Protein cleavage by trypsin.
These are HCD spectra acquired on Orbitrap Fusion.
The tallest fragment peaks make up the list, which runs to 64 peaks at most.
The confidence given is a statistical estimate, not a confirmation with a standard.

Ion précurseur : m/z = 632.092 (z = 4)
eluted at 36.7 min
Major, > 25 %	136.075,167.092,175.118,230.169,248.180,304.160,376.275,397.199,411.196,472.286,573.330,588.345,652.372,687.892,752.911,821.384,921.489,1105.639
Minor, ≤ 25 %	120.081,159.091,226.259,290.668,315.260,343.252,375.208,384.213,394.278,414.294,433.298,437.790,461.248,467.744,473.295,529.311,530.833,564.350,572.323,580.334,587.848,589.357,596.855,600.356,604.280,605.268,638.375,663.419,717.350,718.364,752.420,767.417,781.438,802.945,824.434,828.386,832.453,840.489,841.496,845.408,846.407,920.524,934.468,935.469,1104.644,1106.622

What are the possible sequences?
[+229.1629]-K[+229.1629]LSSWDQAETPGH[+57.0215]TPSLR (0.90)

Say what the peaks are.
  159.091 immonium W
  175.118 y1+
  230.169 intact tag
  375.208 y6-H2O++
  384.213 y6++
  394.278 b3++
  437.790 b4++
  461.248 y8++
  472.286 y4+
  530.833 b5++
  573.330 y5+
  588.345 b6++
  652.372 b7++
  687.892 b8++
  752.420 b9++
  767.417 y6+
  802.945 b10++
  824.434 y7+
  921.489 y8+

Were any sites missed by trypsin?
1 (after K1).

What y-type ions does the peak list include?
y1, y4, y5, y6, y7 and y8.